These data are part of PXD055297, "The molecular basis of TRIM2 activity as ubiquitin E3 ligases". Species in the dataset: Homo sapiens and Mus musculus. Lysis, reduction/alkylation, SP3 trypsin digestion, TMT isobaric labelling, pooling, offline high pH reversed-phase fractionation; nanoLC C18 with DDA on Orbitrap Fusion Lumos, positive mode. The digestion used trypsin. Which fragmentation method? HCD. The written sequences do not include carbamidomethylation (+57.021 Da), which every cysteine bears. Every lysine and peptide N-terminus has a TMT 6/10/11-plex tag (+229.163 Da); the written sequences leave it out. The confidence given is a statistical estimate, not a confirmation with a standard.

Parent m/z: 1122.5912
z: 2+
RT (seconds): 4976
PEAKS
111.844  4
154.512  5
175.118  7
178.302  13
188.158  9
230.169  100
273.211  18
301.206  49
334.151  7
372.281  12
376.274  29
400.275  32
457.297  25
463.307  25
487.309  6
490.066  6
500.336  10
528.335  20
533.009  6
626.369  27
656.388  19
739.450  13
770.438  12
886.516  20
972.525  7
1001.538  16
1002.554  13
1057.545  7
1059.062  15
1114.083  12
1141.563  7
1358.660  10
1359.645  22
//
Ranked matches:
1. AVGAQNTEGWDFLYSK - very high
Modifications: only the fixed ones
Formula: C97[13C]8H156N22[15N]2O30
Monoisotopic mass: 2243.1628 Da
Matched intensity: 78%
Backbone bonds with an ion: 13 of 15
Source protein: Endoplasmic reticulum aminopeptidase 1 (Erap1, Q9EQH2)
Protein's organism: Mus musculus
Neutral mass: 2243.168 Da
Specificity: one end was not made by the enzyme
Assigned peaks: [(376.274, "y1+"), (463.307, "y2+"), (626.369, "y3+"), (739.450, "y4+"), (886.516, "y5+"), (1001.538, "y6+"), (301.206, "b1+"), (400.275, "b2+"), (457.297, "b3+"), (528.335, "b4+"), (656.388, "b5+"), (770.438, "b6+"), (1057.545, "b9+"), (1358.660, "b11+"), (273.211, "a1+"), (372.281, "a2+"), (500.336, "a4+"), (1114.083, "prec-NH3++"), (230.169, "cleaved tag")]